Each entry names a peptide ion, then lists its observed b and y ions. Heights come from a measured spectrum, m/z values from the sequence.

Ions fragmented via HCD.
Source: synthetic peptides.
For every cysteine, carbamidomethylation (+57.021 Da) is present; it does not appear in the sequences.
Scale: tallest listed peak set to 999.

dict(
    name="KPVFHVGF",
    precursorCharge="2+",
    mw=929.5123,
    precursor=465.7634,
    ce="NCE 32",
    ms2={609.351: (999, "b5"), 802.425: (739, "y7"), 459.235: (450, "y4"), 305.179: (380, "b5 2+"), 223.108: (370, "y2"), 606.303: (340, "y5"), 166.086: (330, "y1"), 401.716: (300, "y7 2+"), 472.292: (230, "b4"), 705.372: (180, "y6"), 383.224: (120, "b7 2+"), 322.176: (110, "y3"), 325.223: (100, "b3"), 708.419: (100, "b6"), 226.155: (90, "b2"), 354.713: (70, "b6 2+"), 765.441: (40, "b7")}
)

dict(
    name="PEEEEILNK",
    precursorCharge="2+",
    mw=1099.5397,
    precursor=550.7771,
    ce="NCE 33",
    ms2={227.103: (999, "b2"), 614.230: (999, "b5"), 261.156: (986, "y2"), 874.452: (726, "y7"), 147.113: (661, "y1"), 374.240: (661, "y3"), 1003.494: (610, "y8"), 356.145: (571, "b3"), 727.314: (493, "b6"), 485.188: (402, "b4"), 487.324: (311, "y4"), 745.409: (272, "y6"), 616.366: (169, "y5"), 840.399: (91, "b7")}
)

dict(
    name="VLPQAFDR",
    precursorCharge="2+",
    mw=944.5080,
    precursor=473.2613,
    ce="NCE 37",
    ms2={733.363: (999, "y6"), 508.251: (679, "y4"), 636.310: (589, "y5"), 175.119: (330, "y1"), 367.185: (310, "y6 2+"), 437.214: (100, "y3"), 213.160: (70, "b2"), 290.146: (30, "y2")}
)

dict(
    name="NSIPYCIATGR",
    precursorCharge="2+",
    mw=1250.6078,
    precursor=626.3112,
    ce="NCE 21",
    ms2={937.456: (999, "y8"), 315.166: (350, "b3"), 469.232: (280, "y8 2+"), 202.082: (100, "b2"), 525.774: (90, "y9 2+"), 1050.540: (30, "y9"), 404.225: (20, "y4"), 677.340: (20, "y6"), 840.403: (20, "y7")}
)

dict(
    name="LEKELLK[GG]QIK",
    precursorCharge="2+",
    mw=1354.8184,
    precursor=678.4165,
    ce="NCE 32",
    ms2={557.353: (999, "y8 2+"), 985.604: (909, "y7"), 856.561: (729, "y6"), 630.393: (529, "y4"), 743.477: (529, "y5"), 1113.699: (440, "y8"), 500.271: (350, "b4"), 147.113: (330, "y1"), 621.874: (260, "y9 2+"), 613.356: (240, "b5"), 726.440: (240, "b6"), 243.134: (230, "b2"), 968.578: (210, "b7"), 388.255: (200, "y3"), 371.229: (190, "b3"), 260.197: (150, "y2"), 1096.636: (120, "b8"), 1209.720: (80, "b9")}
)

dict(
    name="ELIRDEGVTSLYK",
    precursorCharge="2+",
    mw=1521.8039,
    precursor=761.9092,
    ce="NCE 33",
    ms2={310.176: (999, "y2"), 147.113: (709, "y1"), 1213.642: (539, "b11"), 1100.558: (460, "b10"), 912.479: (260, "b8"), 1376.706: (210, "b12"), 813.410: (160, "b7"), 423.260: (130, "y3"), 510.292: (130, "y4"), 1013.526: (130, "b9"), 611.340: (110, "y5"), 456.743: (100, "b8 2+"), 627.346: (100, "b5"), 756.389: (100, "b6"), 243.134: (90, "b2"), 507.267: (80, "b9 2+"), 697.388: (70, "y12 2+"), 767.430: (60, "y7"), 896.472: (60, "y8"), 512.319: (40, "b4"), 1011.499: (40, "y9"), 550.783: (30, "b10 2+"), 640.846: (20, "y11 2+"), 407.209: (10, "b7 2+"), 688.856: (10, "b12 2+")}
)

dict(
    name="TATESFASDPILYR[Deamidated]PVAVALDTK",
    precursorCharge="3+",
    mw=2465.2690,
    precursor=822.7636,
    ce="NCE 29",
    ms2={913.535: (999, "y9"), 457.271: (140, "y9 2+"), 910.379: (140, "b9"), 1120.516: (130, "b11"), 717.414: (120, "y7"), 547.309: (70, "y5"), 646.377: (70, "y6"), 173.092: (60, "b2"), 248.160: (60, "y2"), 1070.620: (60, "y10"), 1007.432: (40, "b10"), 363.187: (20, "y3"), 476.271: (20, "y4"), 535.814: (20, "y10 2+"), 708.320: (20, "b7"), 778.956: (20, "y14 2+"), 816.483: (20, "y8"), 1346.768: (20, "y12"), 274.140: (10, "b3"), 403.182: (10, "b4"), 637.283: (10, "b6")}
)

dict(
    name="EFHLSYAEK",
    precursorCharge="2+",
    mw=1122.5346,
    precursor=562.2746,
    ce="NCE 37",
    ms2={147.113: (999, "y1"), 414.177: (839, "b3"), 597.288: (809, "y5"), 424.219: (649, "y7 2+"), 710.372: (649, "y6"), 347.193: (390, "y3"), 276.155: (300, "y2"), 510.256: (260, "y4"), 847.431: (190, "y7"), 527.261: (140, "b4"), 614.293: (120, "b5"), 848.394: (110, "b7"), 777.357: (50, "b6"), 497.753: (30, "y8 2+"), 277.118: (20, "b2"), 994.499: (10, "y8")}
)

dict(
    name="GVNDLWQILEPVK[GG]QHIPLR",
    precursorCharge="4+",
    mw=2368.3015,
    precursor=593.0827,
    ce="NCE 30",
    ms2={601.362: (999, "y9 2+"), 722.425: (500, "y11 2+"), 778.967: (310, "y12 2+"), 385.256: (270, "y3"), 665.883: (240, "y10 2+"), 842.996: (150, "y13 2+"), 936.036: (140, "y14 2+"), 157.097: (130, "b2"), 401.244: (100, "y9 3+"), 813.389: (80, "b7"), 1201.716: (60, "y9"), 503.301: (50, "y7 2+"), 926.473: (50, "b8"), 386.167: (40, "b4"), 498.340: (40, "y4"), 499.251: (40, "b5"), 624.360: (40, "y14 3+"), 635.399: (40, "y5"), 685.330: (40, "b6"), 763.457: (40, "y6"), 175.119: (30, "y1"), 271.140: (30, "b3"), 552.835: (30, "y8 2+"), 1005.595: (30, "y7"), 992.578: (20, "y15 2+"), 662.055: (10, "y15 3+"), 738.411: (10, "y17 3+"), 1330.759: (10, "y10")}
)

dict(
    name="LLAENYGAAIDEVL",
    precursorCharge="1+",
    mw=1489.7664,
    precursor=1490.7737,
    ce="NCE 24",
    ms2={1359.679: (999, "b13"), 1016.541: (729, "b10"), 903.457: (559, "b9"), 1260.611: (500, "b12"), 1131.568: (310, "b11"), 832.420: (280, "b8"), 787.420: (210, "y8"), 704.361: (180, "b6"), 950.483: (160, "y9"), 1064.526: (110, "y10"), 1264.606: (110, "y12"), 1193.568: (80, "y11"), 761.383: (60, "b7"), 659.361: (50, "y6"), 541.298: (30, "b5"), 730.398: (30, "y7"), 588.324: (10, "y5")}
)

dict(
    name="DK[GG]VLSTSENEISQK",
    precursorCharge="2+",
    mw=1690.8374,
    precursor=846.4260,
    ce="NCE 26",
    ms2={1122.527: (999, "y10"), 1235.611: (989, "y11"), 457.241: (749, "b3"), 570.325: (539, "b4"), 1334.680: (509, "y12"), 358.172: (370, "b2"), 1035.495: (370, "y9"), 362.203: (330, "y3"), 934.448: (310, "y8"), 657.357: (160, "b5"), 788.912: (130, "y13 2+"), 1330.649: (110, "b11"), 475.287: (100, "y4"), 847.416: (100, "y7"), 1217.564: (100, "b10"), 718.373: (90, "y6"), 758.404: (90, "b6"), 147.113: (50, "y1"), 275.171: (50, "y2"), 604.330: (40, "y5"), 845.436: (30, "b7"), 974.479: (30, "b8"), 1088.522: (20, "b9"), 1417.681: (20, "b12"), 1545.739: (20, "b13"), 667.844: (10, "y12 2+")}
)

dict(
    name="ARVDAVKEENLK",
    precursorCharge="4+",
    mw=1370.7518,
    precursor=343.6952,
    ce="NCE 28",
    ms2={442.241: (999, "b4"), 228.146: (818, "b2"), 632.325: (556, "y5"), 147.113: (511, "y1"), 760.420: (420, "y6"), 380.714: (375, "y6 2+"), 513.278: (375, "b5"), 260.197: (261, "y2"), 327.214: (250, "b3"), 612.346: (204, "b6"), 430.248: (193, "y7 2+"), 465.766: (148, "y8 2+"), 221.624: (125, "b4 2+"), 374.240: (125, "y3"), 503.282: (125, "y4"), 523.280: (114, "y9 2+"), 434.245: (102, "y11 3+"), 435.246: (91, "b8 2+"), 499.767: (57, "b9 2+")}
)